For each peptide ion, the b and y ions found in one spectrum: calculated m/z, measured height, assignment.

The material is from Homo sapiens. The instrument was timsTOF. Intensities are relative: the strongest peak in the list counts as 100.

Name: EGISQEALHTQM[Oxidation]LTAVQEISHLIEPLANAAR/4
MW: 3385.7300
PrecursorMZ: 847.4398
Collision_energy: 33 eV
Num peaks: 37
356.709 100 y7²⁺
387.187 23 b4
421.230 77 y8²⁺
431.236 43 y4
502.273 33 y5
597.791 55 b11²⁺
602.844 57 y11²⁺
615.357 17 y6
644.289 25 b6
671.309 30 b12²⁺
702.902 58 y13²⁺
712.410 59 y7
715.326 28 b7
727.851 58 b13²⁺
778.375 35 b14²⁺
813.893 55 b15²⁺
828.410 20 b8
831.452 69 y15²⁺
841.453 33 y8
863.427 42 b16²⁺
880.986 90 y16²⁺
916.505 53 y17²⁺
927.457 54 b17²⁺
954.537 27 y9
965.469 27 b9
967.029 27 y18²⁺
991.978 28 b18²⁺
1023.571 38 y19²⁺
1048.520 37 b19²⁺
1097.089 84 y20²⁺
1194.575 28 b11
1204.680 22 y11
1211.642 23 y22²⁺
1217.108 31 b22²⁺
1273.650 33 b23²⁺
1338.171 46 b24²⁺
1341.610 15 b12

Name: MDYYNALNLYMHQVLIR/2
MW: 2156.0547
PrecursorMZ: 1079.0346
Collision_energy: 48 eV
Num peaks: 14
410.138 81 b3
500.355 82 y4
628.414 48 y5
687.244 95 b5
758.281 28 b6
765.473 51 y6
896.513 65 y7
985.408 39 b8
1059.577 34 y8
1098.492 32 b9
1172.661 77 y9
1286.704 100 y10
1399.788 23 y11
1470.825 50 y12

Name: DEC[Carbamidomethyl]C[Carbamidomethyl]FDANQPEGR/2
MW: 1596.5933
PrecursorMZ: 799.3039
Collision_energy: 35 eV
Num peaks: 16
232.140 40 y2
361.183 46 y3
458.236 100 y4
565.138 30 b4
586.294 42 y5
700.337 54 y6
712.207 56 b5
771.374 59 y7
827.233 25 b6
886.401 47 y8
898.271 54 b7
1012.314 51 b8
1033.470 52 y9
1140.372 28 b9
1193.500 21 y10
1353.531 18 y11

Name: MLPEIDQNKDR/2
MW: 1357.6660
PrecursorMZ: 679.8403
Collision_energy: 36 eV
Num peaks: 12
245.132 25 b2
418.241 78 y3
532.284 18 y4
584.311 27 b5
660.342 49 y5
699.338 18 b6
775.369 30 y6
888.453 90 y7
941.440 29 b8
1017.496 42 y8
1114.549 100 y9
1227.633 12 y10

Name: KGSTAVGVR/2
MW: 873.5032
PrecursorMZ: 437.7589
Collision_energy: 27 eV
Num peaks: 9
331.209 27 y3
430.277 38 y4
501.314 25 y5
544.309 34 b6
601.330 24 b7
602.362 24 y6
689.394 54 y7
700.399 26 b8
746.416 100 y8

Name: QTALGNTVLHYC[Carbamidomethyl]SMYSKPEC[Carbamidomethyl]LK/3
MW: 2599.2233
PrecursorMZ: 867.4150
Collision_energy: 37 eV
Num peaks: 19
230.114 69 b2
301.151 85 b3
518.283 50 b10²⁺
578.280 40 y9²⁺
599.814 79 b11²⁺
646.323 46 y5
701.812 47 y11²⁺
723.346 56 b13²⁺
783.344 59 y12²⁺
785.415 25 b8
861.450 67 y7
870.398 73 b15²⁺
908.415 76 y14²⁺
957.949 100 y15²⁺
1024.513 71 y8
1094.005 60 y18²⁺
1150.547 37 y19²⁺
1186.066 33 y20²⁺
1236.590 54 y21²⁺

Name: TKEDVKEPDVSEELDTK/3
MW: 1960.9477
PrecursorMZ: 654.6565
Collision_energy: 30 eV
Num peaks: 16
248.160 63 y2
474.219 69 b4
566.772 79 y10²⁺
614.806 75 b11²⁺
701.383 100 b6
734.357 44 y6
743.849 64 b13²⁺
744.875 53 y13²⁺
802.388 38 y14²⁺
821.389 29 y7
830.425 27 b7
857.905 38 b15²⁺
866.910 58 y15²⁺
908.428 40 b16²⁺
927.478 34 b8
1132.537 51 y10